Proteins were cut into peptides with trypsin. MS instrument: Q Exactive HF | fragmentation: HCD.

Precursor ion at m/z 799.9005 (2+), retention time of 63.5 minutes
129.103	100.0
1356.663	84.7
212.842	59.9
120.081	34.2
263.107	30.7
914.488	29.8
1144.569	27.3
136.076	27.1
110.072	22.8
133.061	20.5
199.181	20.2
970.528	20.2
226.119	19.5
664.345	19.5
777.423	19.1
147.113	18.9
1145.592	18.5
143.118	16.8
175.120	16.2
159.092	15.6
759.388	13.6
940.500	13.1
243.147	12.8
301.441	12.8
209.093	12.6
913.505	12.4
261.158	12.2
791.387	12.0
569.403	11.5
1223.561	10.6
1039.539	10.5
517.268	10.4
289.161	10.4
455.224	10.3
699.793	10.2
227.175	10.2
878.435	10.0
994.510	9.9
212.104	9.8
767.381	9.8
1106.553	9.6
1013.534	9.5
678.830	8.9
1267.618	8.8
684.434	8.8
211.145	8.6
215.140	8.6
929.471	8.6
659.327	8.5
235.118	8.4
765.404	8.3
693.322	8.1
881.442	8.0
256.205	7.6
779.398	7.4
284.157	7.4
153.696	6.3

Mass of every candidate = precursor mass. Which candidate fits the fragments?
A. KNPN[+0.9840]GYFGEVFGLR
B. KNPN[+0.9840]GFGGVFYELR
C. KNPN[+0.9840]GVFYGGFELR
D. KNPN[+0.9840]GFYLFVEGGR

Result: D, KNPN[+0.9840]GFYLFVEGGR. b and y ions that find a matching peak: 7 for A, 8 for B, 6 for C and 12 for D.

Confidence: 0.98
Fragment matches: 120.081 immonium F, 136.076 immonium Y, 175.120 y1, 226.119 b2-17, 243.147 b2, 289.161 y3, 455.224 b4, 517.268 y5, 659.327 b6, 664.345 y6, 678.830 y12^2+, 693.322 internal PN[+0.9840]GFYL, 777.423 y7, 791.387 precursor-17^2+, 940.500 y8, 1144.569 y10, 1356.663 y12